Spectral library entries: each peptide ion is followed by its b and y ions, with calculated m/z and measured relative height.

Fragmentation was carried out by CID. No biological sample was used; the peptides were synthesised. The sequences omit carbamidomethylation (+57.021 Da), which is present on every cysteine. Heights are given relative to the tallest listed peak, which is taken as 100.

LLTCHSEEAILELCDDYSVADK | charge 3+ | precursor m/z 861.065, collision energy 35
260.142 2 y5++
262.140 4 y2
313.160 4 b5++
333.177 30 y3
341.674 9 y6++
356.676 4 b6++
399.187 4 y7++
432.245 19 y4
456.701 2 y8++
519.277 26 y5
521.237 16 b9++
536.716 11 y9++
577.779 37 b10++
593.258 25 y10++
625.313 7 b5
634.321 19 b11++
657.780 11 y11++
682.341 16 y6
698.842 100 b12++
712.345 7 b6
714.322 28 y12++
755.385 51 b13++
770.864 16 y13++
797.368 51 y7
806.382 5 y14++
835.400 32 b14++
841.387 9 b7
892.913 7 b15++
912.395 33 y8
935.425 4 y16++
950.427 14 b16++
970.430 7 b8
978.941 5 y17++
1031.958 14 b17++
1041.467 14 b9
1072.425 86 y9
1075.474 37 b18++
1125.009 86 b19++
1127.486 5 y19++
1154.551 28 b10
1160.527 49 b20++
1178.009 7 y20++
1185.509 32 y10
1218.041 30 b21++
1234.551 7 y21++
1267.635 9 b11
1314.552 23 y11
1396.678 14 b12
1427.636 9 y12
1509.762 2 b13

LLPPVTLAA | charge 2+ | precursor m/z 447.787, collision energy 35
161.092 42 y2
227.175 67 b2
274.176 67 y3
324.228 42 b3
375.224 92 y4
421.281 17 b4
520.349 100 b5
621.397 83 b6
668.398 92 y7
734.481 75 b7
781.482 17 y8
805.518 67 b8

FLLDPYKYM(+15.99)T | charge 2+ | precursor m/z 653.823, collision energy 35
261.160 42 b2
267.101 2 y2
374.244 15 b3
409.691 15 y6++
430.164 7 y3
439.245 1 b7++
489.271 65 b4
520.776 4 b8++
523.747 5 y8++
558.259 3 y4
580.289 6 y9++
586.324 3 b5
594.294 54 b9++
721.323 4 y5
749.387 5 b6
818.375 100 y6
877.482 12 b7
933.402 44 y7
1040.545 16 b8
1046.486 39 y8
1187.581 4 b9

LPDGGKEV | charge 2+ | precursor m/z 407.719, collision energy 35
211.144 8 b2
302.650 2 y6++
326.171 5 b3
349.179 4 b7++
351.177 100 y7++
375.224 5 y3
383.193 1 b4
432.245 1 y4
489.267 6 y5
568.309 4 b6
604.294 22 y6
697.352 2 b7
701.346 13 y7

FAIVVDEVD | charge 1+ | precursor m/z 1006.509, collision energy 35
332.197 2 b3
431.265 4 b4
530.334 9 b5
576.251 6 y5
645.361 6 b6
675.320 17 y6
774.403 60 b7
788.404 3 y7
873.472 100 b8